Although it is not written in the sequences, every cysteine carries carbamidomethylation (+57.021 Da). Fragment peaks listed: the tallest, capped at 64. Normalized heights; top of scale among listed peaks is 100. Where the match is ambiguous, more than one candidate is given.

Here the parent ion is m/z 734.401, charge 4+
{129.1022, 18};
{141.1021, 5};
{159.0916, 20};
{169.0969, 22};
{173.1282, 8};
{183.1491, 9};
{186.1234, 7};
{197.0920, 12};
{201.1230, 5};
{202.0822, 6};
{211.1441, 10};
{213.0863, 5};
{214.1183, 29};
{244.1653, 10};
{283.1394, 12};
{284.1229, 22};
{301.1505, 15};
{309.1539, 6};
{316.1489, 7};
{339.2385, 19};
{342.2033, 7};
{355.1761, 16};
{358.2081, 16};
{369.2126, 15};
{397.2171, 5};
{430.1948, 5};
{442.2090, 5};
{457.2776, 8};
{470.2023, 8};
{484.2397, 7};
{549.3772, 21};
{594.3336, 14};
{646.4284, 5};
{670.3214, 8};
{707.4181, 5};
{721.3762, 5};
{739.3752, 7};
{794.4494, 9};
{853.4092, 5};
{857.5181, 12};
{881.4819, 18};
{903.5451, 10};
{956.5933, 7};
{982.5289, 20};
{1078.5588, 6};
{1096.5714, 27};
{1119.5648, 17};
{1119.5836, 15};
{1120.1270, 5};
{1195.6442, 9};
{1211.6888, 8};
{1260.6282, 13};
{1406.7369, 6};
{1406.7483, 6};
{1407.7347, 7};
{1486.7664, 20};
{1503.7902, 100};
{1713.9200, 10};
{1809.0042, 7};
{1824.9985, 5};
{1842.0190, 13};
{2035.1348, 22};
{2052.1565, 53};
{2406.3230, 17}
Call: VNSLDPAWPIKPLPPNVNTSSIHVNPK (99%)
Theoretical neutral mass: 2933.5763 Da; Matched intensity: 81%; Bonds covered: 18 of 26; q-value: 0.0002; Stretches of unproven order: V1-N2, L4-D5, P6-W8, P9-I10, P12-L13, P15-N16, P26-K27
Marked peaks: y14 = 1503.7902; y19 = 2052.1565; b2 = 214.1183; y10 = 1096.5714; b3-NH3 = 284.1229; PA internal = 169.0969; y19-NH3 = 2035.1348; PIKPL internal = 549.3772; y14-NH3 = 1486.7664; y9 = 982.5289; Imm-W = 159.0916; PIK internal = 339.2385; y1-H2O = 129.1022; y8 = 881.4819; y22 = 2406.3230; y3 = 358.2081; PAW internal = 355.1761; b3 = 301.1505; y5 = 594.3336; y17 = 1842.0190; b3-H2O = 283.1394; b2-NH3 = 197.0920; y2 = 244.1653; PI internal = 211.1441; y16 = 1713.9200; y7 = 794.4494; y11 = 1195.6442; PI-CO internal = 183.1491; y4 = 457.2776; SL-CO internal = 173.1282; DPAW internal = 470.2023; y13 isotope = 1407.7347; a2 = 186.1234; SLD internal = 316.1489; y13 = 1406.7369; NS internal = 202.0822; PPN internal = 309.1539; y10-H2O = 1078.5588; NSLD internal = 430.1948; SL internal = 201.1230; PA-CO internal = 141.1021; y17-NH3 = 1824.9985; DP internal = 213.0863; y6 = 707.4181; PIKPLP internal = 646.4284

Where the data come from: Proteins were cut into peptides with trypsin. Measured on Orbitrap Fusion Lumos.